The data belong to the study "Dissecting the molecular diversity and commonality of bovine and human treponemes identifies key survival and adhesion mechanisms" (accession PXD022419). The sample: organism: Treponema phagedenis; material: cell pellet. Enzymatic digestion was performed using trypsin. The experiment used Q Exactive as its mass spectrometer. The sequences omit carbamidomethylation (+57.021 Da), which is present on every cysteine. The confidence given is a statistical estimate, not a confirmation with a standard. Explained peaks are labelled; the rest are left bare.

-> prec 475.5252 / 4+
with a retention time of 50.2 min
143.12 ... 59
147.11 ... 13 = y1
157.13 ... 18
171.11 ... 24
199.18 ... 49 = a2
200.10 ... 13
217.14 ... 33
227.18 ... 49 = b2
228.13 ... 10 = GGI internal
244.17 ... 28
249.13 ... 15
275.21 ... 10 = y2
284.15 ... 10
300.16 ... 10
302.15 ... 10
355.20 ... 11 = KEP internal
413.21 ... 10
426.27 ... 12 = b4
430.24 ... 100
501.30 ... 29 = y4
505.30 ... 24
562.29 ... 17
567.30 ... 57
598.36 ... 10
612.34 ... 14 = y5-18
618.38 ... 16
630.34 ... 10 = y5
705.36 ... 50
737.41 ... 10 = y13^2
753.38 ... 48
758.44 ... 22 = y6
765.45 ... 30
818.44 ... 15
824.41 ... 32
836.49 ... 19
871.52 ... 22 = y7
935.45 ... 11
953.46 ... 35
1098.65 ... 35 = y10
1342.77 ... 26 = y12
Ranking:
1) LIAQMPFGGIIKEPEKK 99%
Modifications: none
Calculated monoisotopic mass: 1898.0699 Da
Matched intensity: 32%
Cleavages seen: 10 of 16
Source protein: Nitroreductase family protein (FUT82_08400, A0A0B7H142)
Precursor neutral mass: 1898.072 Da
Probably co-isolated: GLMGLEAWHPSAR [z=3] - b2 171.11, b3 302.15, y4 430.24, y5 567.30, y6 753.38, y7 824.41, y8 953.46